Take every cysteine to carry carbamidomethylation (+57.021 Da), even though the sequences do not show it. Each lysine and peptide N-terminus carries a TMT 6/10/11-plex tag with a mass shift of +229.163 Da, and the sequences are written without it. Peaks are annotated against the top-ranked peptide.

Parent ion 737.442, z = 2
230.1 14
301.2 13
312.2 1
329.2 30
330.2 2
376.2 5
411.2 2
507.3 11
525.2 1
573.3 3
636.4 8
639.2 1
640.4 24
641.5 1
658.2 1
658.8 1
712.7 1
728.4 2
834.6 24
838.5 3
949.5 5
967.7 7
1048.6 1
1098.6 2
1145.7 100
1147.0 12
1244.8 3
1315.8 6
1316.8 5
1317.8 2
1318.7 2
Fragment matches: y1 at 376.2, y3 at 636.4, y5 at 834.6, y7 at 1048.6, y8 at 1145.7, y8²⁺ at 573.3, b1 at 329.2, b4 at 640.4, b6 at 838.5, b7 at 967.7, b8 at 1098.6, a1 at 301.2, y2 or b3-H2O at 507.3, precursor-H2O²⁺ at 728.4, b4 M+1 at 641.5
Candidate: VPVDVVEMK
Match probability: 99%
Modifications: only the fixed ones
Chemical formula: C61[13C]8H118N12[15N]2O18S
Source protein: Eukaryotic translation initiation factor 3 subunit B (EIF3B, P55884)
Location: 554-562
Precursor neutral mass: 1472.869 Da
Residues whose order the peaks leave open: V3-D4

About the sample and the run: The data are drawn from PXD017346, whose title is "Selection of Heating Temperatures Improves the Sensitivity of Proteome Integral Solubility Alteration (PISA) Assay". The sample derives from Homo sapiens. Conditions of this sample: material: cell line lysate. Proteins were digested with trypsin. For these measurements the instrument was Orbitrap Fusion and fragmentation was done by CID. Fragment m/z values are accurate only to about 0.5.